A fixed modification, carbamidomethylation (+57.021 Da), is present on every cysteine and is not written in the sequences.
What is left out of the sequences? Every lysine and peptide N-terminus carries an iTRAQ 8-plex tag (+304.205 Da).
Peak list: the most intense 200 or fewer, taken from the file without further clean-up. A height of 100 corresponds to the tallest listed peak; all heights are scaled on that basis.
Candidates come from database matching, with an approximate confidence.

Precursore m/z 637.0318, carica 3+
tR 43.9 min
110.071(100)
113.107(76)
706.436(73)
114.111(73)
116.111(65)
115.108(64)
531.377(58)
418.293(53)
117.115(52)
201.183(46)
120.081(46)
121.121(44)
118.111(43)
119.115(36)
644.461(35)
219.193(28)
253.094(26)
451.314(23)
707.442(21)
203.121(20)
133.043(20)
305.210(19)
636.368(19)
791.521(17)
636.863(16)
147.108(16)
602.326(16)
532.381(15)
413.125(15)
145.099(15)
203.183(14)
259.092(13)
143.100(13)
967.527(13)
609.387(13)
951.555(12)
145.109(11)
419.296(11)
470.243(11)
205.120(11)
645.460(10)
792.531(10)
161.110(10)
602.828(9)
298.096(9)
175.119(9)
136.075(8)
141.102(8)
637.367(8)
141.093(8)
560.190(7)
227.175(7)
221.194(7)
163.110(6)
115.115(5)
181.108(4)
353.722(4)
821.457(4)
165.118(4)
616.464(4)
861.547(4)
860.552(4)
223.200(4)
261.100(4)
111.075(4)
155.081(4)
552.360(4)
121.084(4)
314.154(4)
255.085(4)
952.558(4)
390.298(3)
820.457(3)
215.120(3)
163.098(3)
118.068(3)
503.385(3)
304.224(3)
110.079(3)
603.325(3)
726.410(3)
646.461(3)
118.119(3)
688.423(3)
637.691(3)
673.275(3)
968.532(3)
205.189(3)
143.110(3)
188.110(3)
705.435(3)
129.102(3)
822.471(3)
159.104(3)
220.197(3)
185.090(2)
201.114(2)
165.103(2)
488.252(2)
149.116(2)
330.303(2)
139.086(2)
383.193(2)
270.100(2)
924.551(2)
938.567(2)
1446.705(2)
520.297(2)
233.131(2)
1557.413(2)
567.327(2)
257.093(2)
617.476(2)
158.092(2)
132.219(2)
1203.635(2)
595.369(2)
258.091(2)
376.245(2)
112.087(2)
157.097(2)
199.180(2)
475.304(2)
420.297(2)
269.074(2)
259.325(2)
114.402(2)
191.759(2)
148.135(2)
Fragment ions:
mz,ion
451.31,y1 +K
552.36,y2 +T
609.39,y3 +G
706.44,y4 +P
353.72,y4^2
821.46,y5 +D
418.29,b1 +L
531.38,b2 +I
644.46,b3 +I
791.52,b4 +F
951.56,b5 +C
1203.64,b7 +HD
602.33,b7^2
688.42,y4-H2O
390.30,a1
503.39,a2
616.46,a3
155.08,internal PG
199.18,internal II-CO
227.18,internal II
270.10,internal CH-CO
298.10,internal CH
560.19,internal FCHD
110.07,Imm-H
133.04,Imm-C(cam)
305.21,tag ion
113.11,reporter ion
114.11,reporter ion
115.11,reporter ion
115.12,reporter ion
116.11,reporter ion
117.12,reporter ion
118.11,reporter ion
118.12,reporter ion
119.12,reporter ion
121.12,reporter ion
111.08,Imm-H+i
419.30,b1+i
420.30,b1+2i
532.38,b2+i
602.83,b7^2+i
603.33,b7^2+2i
645.46,b3+i
646.46,b3+2i
707.44,y4+i
792.53,b4+i
952.56,b5+i
Candidate: LIIFCHDPGTK - low; else LLIFCHDPGTK - low
I/L variants: identical fragment masses.
Neutral mass: 1908.074 Da

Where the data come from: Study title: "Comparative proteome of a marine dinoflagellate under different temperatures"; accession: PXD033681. The sample analysed here came from Prorocentrum donghaiense. The sample: material: cells; medium: K medium in filtered seawater (30 psu); itraq mix: 19, 22, 25 and 28 °C, two biological replicates each. Proteolytic enzyme: trypsin. Which instrument and fragmentation? Q Exactive and HCD.